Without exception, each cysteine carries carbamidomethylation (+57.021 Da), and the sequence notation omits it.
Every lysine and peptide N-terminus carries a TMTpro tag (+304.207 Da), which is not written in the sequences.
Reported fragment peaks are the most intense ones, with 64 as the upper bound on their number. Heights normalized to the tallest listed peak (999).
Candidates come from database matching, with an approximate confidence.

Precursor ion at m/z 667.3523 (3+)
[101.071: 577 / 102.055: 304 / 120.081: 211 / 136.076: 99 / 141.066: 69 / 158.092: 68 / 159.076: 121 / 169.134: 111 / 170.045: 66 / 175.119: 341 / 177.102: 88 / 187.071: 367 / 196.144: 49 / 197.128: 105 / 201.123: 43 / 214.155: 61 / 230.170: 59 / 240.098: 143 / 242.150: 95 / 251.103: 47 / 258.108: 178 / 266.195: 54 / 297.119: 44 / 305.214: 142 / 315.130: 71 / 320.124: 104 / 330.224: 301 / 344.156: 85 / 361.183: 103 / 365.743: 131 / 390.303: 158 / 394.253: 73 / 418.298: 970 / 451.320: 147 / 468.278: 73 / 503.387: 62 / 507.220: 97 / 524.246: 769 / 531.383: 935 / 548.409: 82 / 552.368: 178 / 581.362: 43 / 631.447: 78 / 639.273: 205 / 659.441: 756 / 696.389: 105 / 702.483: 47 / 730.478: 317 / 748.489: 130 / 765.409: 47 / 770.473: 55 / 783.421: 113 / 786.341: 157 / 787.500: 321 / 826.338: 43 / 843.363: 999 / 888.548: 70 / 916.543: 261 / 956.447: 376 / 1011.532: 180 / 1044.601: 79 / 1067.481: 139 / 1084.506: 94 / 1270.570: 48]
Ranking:
#1 LIQAGEQLGFDYGER, near certain
Modifications: only the fixed ones; Elemental formula: C83[13C]7H139N21[15N]2O28; Calculated monoisotopic mass: 1999.0335 Da; Precursor error: +0.8 ppm; Intensity explained: 82%; Bonds covered: 13 of 14; Protein match: Histone-lysine N-methyltransferase EHMT1 (Ehmt1, Q5DW34); Residues: 1229-1243; Measured neutral mass: 1999.035 Da
Fragment assignments:
[101.071: 577 = imm Q / 102.055: 304 = imm E / 120.081: 211 = imm F / 136.076: 99 = imm Y / 141.066: 69 = ? / 158.092: 68 = y1-NH3 / 159.076: 121 = int(GE-CO) / 169.134: 111 = ? / 170.045: 66 = ? / 175.119: 341 = y1 / 177.102: 88 = ? / 187.071: 367 = int(GE) / 196.144: 49 = ? / 197.128: 105 = ? / 201.123: 43 = ? / 214.155: 61 = int(IQ-CO) / 230.170: 59 = ? / 240.098: 143 = int(EQ-H2O) / 242.150: 95 = int(IQ) / 251.103: 47 = ? / 258.108: 178 = int(EQ) / 266.195: 54 = ? / 297.119: 44 = int(GEQ-H2O) / 305.214: 142 = intact tag / 315.130: 71 = int(GEQ) / 320.124: 104 = int(GFD) / 330.224: 301 = ? / 344.156: 85 = y3-NH3 / 361.183: 103 = y3 / 365.743: 131 = ? / 390.303: 158 = a1 / 394.253: 73 = ? / 418.298: 970 = b1 / 451.320: 147 = ? / 468.278: 73 = ? / 503.387: 62 = a2 / 507.220: 97 = y4-NH3 / 524.246: 769 = y4 / 531.383: 935 = b2 / 548.409: 82 = ? / 552.368: 178 = ? / 581.362: 43 = ? / 631.447: 78 = a3 / 639.273: 205 = y5 / 659.441: 756 = b3 / 696.389: 105 = ? / 702.483: 47 = a4 / 730.478: 317 = b4 / 748.489: 130 = ? / 765.409: 47 = ? / 770.473: 55 = b5-NH3 / 783.421: 113 = ? / 786.341: 157 = y6 / 787.500: 321 = b5 / 826.338: 43 = y7-NH3 / 843.363: 999 = y7 / 888.548: 70 = a6 / 916.543: 261 = b6 / 956.447: 376 = y8 / 1011.532: 180 = ? / 1044.601: 79 = b7 / 1067.481: 139 = y9-NH3 / 1084.506: 94 = y9 / 1270.570: 48 = y11]

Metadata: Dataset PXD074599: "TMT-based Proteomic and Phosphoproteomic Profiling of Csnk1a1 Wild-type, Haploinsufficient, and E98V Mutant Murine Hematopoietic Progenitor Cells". The material is from Mus musculus. The sample: material: hematopoietic progenitor cells; extract: total proteome; mixed genotypes: Csnk1a1 wild type, heterozygous floxed, haploinsufficient, E98V mutant; fraction: 28. Proteins were cut into peptides with trypsin. Spectra were acquired by HCD fragmentation; the instrument was Orbitrap Exploris 480.